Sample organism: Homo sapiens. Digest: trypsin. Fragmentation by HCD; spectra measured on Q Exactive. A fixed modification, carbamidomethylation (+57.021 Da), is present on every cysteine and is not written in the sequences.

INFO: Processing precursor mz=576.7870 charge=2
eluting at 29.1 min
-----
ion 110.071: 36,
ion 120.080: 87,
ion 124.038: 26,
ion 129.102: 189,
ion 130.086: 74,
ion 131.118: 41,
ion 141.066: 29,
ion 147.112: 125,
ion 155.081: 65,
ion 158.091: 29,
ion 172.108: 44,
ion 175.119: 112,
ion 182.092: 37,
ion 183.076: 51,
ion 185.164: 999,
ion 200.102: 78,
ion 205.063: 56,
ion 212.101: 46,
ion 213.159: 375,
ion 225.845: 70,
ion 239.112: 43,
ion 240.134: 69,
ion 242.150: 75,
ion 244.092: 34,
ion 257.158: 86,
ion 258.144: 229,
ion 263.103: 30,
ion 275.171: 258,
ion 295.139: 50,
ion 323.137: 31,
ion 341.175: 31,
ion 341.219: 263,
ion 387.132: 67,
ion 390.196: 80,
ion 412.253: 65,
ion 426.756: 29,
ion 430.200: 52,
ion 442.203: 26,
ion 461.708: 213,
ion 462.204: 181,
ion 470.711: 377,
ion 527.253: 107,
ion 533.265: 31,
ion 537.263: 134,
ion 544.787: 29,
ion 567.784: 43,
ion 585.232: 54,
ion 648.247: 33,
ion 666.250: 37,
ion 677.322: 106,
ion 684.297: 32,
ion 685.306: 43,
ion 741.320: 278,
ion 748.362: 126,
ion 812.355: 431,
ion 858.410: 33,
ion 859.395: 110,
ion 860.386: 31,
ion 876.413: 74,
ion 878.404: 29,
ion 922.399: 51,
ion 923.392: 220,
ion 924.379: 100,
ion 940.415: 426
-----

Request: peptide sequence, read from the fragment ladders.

The uncharged mass of the precursor at m/z 576.7870 (2+) is 1151.559 Da.

Reading from the C-terminal end, the y series starts at water plus a proton (19.018):
y1 147.112: +128.094 = K
y2 275.171: +128.059 = Q
y3 390.196: +115.025 = D
y4 537.263: +147.067 = F
y5 684.297: +147.034 = M(+15.99)
y6 741.320: +57.023 = G
y7 812.355: +71.035 = A
y8 940.415: +128.060 = Q
Step from the final y ion to the whole peptide (MH+): 212.15 = possibly L/I + V

Take a proton (1.007) as the start and read the b series from the N-terminus:
b2 213.159: +212.152 = possibly L/I + V
b3 341.219: +128.060 = Q
b4 412.253: +71.034 = A
b 878.404: +466.151 = unidentified residues
Delta mass, final b ion to full peptide (MH+ minus water): 256.15 = possibly K + Q

Reading, N- to C-terminus: [gap 212.152]QAGM[Oxidation]FDQK (unresolved stretches are given as masses).

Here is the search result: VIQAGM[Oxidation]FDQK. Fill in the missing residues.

- VI: calculated 212.152, observed 212.152
Its calculated mass is 1151.564 Da, and the precursor gives 1151.559.

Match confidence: high, 99%
Peak labels:
y1 147.11
y2 275.17
y3 390.20
y4 537.26
y5 684.30
y6 741.32
y7 812.36
y8 940.42
y8++ 470.71
y9++ 527.25
b2 213.16
b3 341.22
b4 412.25
b8 878.40
y1-H2O 129.10
y1-NH3 130.09
y2-H2O 257.16
y2-NH3 258.14
y6-CH4SO 677.32
y7-CH4SO 748.36
y8-CH4SO 876.41
y8-H2O 922.40
y8-NH3 923.39
y8-H2O++ 461.71
y8-NH3++ 462.20
b8-H2O 860.39
a2 185.16
precursor-CH4SO++ 544.79
precursor-H2O++ 567.78
int(QA-CO) 172.11
int(QA) 200.10
int(GM[Oxidation]) 205.06
int(IQ) 242.15
int(DQ) 244.09
int(FD) 263.10
immonium F 120.08